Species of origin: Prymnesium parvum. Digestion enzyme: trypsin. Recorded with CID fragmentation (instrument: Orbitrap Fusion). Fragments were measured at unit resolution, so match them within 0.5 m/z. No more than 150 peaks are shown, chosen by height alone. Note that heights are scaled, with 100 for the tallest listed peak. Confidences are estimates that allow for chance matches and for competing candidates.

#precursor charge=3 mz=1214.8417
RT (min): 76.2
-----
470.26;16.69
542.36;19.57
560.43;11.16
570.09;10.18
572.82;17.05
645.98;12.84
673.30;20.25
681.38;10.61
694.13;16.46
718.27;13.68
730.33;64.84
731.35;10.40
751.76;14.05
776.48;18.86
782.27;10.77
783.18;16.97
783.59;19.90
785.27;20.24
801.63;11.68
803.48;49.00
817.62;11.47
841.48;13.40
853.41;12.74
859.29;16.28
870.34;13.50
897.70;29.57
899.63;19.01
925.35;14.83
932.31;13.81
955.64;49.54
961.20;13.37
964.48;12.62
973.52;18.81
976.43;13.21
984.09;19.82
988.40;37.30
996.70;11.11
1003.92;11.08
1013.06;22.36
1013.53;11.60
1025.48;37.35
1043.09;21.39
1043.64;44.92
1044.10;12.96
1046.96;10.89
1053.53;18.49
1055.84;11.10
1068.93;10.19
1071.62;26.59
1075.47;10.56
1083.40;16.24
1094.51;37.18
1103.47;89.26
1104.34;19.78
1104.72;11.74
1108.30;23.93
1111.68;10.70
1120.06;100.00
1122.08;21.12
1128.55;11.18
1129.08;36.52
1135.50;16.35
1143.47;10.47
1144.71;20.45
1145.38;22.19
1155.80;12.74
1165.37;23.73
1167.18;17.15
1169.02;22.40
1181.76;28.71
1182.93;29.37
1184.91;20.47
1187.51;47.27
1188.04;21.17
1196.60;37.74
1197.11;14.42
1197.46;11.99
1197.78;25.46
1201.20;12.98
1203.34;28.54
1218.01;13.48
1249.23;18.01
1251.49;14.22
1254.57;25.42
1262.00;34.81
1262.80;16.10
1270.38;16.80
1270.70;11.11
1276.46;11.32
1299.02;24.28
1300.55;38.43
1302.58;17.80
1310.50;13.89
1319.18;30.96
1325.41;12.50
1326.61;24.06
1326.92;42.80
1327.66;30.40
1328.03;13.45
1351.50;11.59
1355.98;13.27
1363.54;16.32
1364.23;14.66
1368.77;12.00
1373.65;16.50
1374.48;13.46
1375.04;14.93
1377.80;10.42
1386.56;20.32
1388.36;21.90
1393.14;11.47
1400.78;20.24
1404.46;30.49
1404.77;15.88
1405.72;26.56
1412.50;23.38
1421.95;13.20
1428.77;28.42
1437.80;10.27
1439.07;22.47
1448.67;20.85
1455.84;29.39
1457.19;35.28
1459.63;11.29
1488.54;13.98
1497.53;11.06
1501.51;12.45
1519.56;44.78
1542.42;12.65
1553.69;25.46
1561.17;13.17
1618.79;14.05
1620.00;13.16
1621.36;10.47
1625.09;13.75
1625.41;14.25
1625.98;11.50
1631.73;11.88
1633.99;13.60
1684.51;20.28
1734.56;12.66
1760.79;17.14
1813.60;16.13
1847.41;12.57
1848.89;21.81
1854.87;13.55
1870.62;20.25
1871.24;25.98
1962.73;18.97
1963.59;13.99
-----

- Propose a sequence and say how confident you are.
    EEWDKLNKPADEPAGDNDVDEGDDEEPEKDEL, secure

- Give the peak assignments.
  y6 at 730.33; y6 M+1 at 731.35; y7 at 859.29; b17++ at 955.64; y8 at 988.40; b18++ at 1013.06; b8-H2O at 1025.48; b8 at 1043.64; y20++ at 1094.51; y9 at 1103.47; y9 M+1 at 1104.34; b20++ at 1120.06; y30+++ at 1129.08; b23++ at 1270.70; y24++ at 1300.55; b24-H2O++ at 1319.18; b11 at 1326.61; y12-H2O at 1386.56; y12 at 1404.46; b26++ at 1457.19; y13 at 1519.56; y28++ at 1542.42; y14 at 1618.79; y17 at 1962.73; y17 M+1 at 1963.59

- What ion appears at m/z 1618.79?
  m/z: 1618.79 | Ion: y14 | Description: the last 14 residues (VDEGDDEEPEKDEL), charge 1+